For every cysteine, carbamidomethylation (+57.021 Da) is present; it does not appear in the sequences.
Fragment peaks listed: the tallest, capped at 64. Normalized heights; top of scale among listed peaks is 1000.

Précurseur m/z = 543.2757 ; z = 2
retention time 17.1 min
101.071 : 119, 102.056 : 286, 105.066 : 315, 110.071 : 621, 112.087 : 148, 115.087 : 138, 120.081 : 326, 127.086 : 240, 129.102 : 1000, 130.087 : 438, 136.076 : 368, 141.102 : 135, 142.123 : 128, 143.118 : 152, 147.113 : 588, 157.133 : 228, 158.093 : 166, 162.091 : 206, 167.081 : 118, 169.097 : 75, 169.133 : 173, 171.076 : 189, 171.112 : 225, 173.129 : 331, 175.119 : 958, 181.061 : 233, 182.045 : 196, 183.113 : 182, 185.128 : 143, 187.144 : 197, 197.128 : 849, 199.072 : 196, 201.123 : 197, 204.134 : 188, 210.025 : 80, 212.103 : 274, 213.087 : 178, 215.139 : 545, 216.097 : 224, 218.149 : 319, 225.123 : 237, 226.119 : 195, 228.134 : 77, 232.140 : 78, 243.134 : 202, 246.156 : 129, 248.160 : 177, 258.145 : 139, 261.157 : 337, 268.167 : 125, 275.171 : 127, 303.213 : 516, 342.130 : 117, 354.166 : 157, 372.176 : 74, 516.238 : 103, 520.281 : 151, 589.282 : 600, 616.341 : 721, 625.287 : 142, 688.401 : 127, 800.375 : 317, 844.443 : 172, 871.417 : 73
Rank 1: ITAPNPEDTK
Confidence: 99%
Monoisotopic mass: 1084.5401 Da | Mass error: -3.0 ppm | Share of listed intensity explained: 32% | Cleavages seen: 5 of 9 | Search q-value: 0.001 | Source protein: histone deacetylase (PHATRDRAFT_45431, B7FXN5) | Species: Phaeodactylum tricornutum | Neutral mass: 1084.537 Da
Fragment assignments:
101.071 : 119 <?>, 102.056 : 286 <imm E>, 105.066 : 315 <?>, 110.071 : 621 <?>, 112.087 : 148 <?>, 115.087 : 138 <?>, 120.081 : 326 <?>, 127.086 : 240 <?>, 129.102 : 1000 <y1-H2O>, 130.087 : 438 <y1-NH3>, 136.076 : 368 <?>, 141.102 : 135 <?>, 142.123 : 128 <?>, 143.118 : 152 <?>, 147.113 : 588 <y1>, 157.133 : 228 <?>, 158.093 : 166 <?>, 162.091 : 206 <?>, 167.081 : 118 <?>, 169.097 : 75 <?>, 169.133 : 173 <?>, 171.076 : 189 <?>, 171.112 : 225 <?>, 173.129 : 331 <?>, 175.119 : 958 <?>, 181.061 : 233 <?>, 182.045 : 196 <?>, 183.113 : 182 <?>, 185.128 : 143 <?>, 187.144 : 197 <a2>, 197.128 : 849 <b2-H2O>, 199.072 : 196 <?>, 201.123 : 197 <?>, 204.134 : 188 <?>, 210.025 : 80 <?>, 212.103 : 274 <?>, 213.087 : 178 <?>, 215.139 : 545 <b2>, 216.097 : 224 <?>, 218.149 : 319 <?>, 225.123 : 237 <?>, 226.119 : 195 <?>, 228.134 : 77 <?>, 232.140 : 78 <?>, 243.134 : 202 <?>, 246.156 : 129 <?>, 248.160 : 177 <y2>, 258.145 : 139 <?>, 261.157 : 337 <?>, 268.167 : 125 <b3-H2O>, 275.171 : 127 <?>, 303.213 : 516 <?>, 342.130 : 117 <PED internal>, 354.166 : 157 <?>, 372.176 : 74 <?>, 516.238 : 103 <?>, 520.281 : 151 <?>, 589.282 : 600 <y5>, 616.341 : 721 <?>, 625.287 : 142 <?>, 688.401 : 127 <?>, 800.375 : 317 <y7>, 844.443 : 172 <?>, 871.417 : 73 <y8>

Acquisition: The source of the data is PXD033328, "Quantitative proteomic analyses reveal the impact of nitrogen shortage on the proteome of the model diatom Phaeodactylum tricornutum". This sample is of Phaeodactylum tricornutum origin. Sample details: strain: Pt1 CCMP2561; material: cells; time: 7 days. The protein sample was treated with trypsin for digestion. Fragment spectra were generated by HCD and measured on Q Exactive HF.